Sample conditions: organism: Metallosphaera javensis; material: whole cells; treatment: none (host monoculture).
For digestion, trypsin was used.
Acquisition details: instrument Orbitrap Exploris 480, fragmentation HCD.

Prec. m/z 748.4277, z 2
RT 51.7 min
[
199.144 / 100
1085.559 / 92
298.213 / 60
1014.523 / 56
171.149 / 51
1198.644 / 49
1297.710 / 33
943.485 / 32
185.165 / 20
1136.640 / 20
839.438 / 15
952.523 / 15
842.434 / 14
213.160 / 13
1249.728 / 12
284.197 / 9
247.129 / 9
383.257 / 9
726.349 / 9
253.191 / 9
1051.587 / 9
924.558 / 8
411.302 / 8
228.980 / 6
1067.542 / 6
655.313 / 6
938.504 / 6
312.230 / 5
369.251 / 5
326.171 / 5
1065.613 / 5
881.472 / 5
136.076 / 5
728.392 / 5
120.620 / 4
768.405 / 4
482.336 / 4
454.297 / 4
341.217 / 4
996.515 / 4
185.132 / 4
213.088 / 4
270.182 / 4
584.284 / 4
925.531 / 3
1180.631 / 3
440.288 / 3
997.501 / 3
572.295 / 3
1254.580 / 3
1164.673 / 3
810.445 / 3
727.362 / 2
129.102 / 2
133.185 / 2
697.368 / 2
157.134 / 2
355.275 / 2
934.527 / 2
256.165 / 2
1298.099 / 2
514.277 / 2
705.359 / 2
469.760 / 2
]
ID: VVVIAATNRPDIID - 0.50 / VVVIAATNRPDILD - 0.50
Observed mass: 1494.841 Da
Peak assignments for the leading candidate: {"y2 +ID": 247.129, "y5 +PDI": 572.295, "y6 +R": 728.392, "y7 +N": 842.434, "y8 +T": 943.485, "y9 +A": 1014.523, "y10 +A": 1085.559, "y11 +I": 1198.644, "y12 +V": 1297.710, "b2 +VV": 199.144, "b3 +V": 298.213, "b5 +IA": 482.336, "b9": 924.558, "b11 +PD": 1136.640, "b12 +I": 1249.728, "y9-H2O": 996.515, "y9-NH3": 997.501, "y10-H2O": 1067.542, "y11-H2O": 1180.631, "a2": 171.149, "internal-VI-CO": 185.165, "internal-PD": 213.088, "internal-VI": 213.160, "internal-IAA": 256.165, "internal-VIA": 284.197, "internal-VVI": 312.230, "internal-PDI": 326.171}